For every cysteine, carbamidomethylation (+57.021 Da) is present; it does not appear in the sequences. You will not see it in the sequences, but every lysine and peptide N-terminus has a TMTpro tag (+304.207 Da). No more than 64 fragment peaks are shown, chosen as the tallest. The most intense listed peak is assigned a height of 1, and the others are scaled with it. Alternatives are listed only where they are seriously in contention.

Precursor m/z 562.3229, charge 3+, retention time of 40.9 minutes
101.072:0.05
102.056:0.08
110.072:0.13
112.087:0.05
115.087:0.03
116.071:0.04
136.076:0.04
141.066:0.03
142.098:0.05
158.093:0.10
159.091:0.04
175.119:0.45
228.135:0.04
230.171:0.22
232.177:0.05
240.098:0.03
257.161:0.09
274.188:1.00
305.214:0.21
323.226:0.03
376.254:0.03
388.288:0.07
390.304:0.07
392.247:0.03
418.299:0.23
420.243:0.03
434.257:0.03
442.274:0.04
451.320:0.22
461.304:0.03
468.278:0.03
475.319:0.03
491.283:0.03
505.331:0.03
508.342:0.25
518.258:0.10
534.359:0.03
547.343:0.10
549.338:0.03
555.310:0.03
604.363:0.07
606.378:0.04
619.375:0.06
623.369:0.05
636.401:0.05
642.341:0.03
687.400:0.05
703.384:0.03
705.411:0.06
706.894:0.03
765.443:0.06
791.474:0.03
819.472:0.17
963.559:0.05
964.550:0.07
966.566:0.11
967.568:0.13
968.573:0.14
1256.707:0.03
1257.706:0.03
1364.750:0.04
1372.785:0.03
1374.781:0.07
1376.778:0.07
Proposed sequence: IMKADEDVR
Reliability: 99%
Could also be: none found
Elemental formula: C60[13C]14H127N15[15N]4O22S | Monoisotopic mass: 1683.9475 Da | Share of listed intensity explained: 43% | Bond coverage: 5 of 8 | Order taken from the database: K3-D5, E6-D7
Peak annotations:
imm E	102.06
imm R-17	112.09
y1-17	158.09
y1	175.12
y2-17	257.16
y2	274.19
intact tag	305.21
a1	390.30
b1	418.30
y4	518.26
b2	549.34
int KAD	619.38

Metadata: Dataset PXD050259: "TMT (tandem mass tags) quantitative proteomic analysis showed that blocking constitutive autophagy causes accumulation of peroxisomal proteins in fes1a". The sample comes from Arabidopsis thaliana. Recorded for this sample: material: seedlings; medium: MS solid medium. Digested with trypsin. For these measurements the instrument was Q Exactive HF and fragmentation was done by HCD.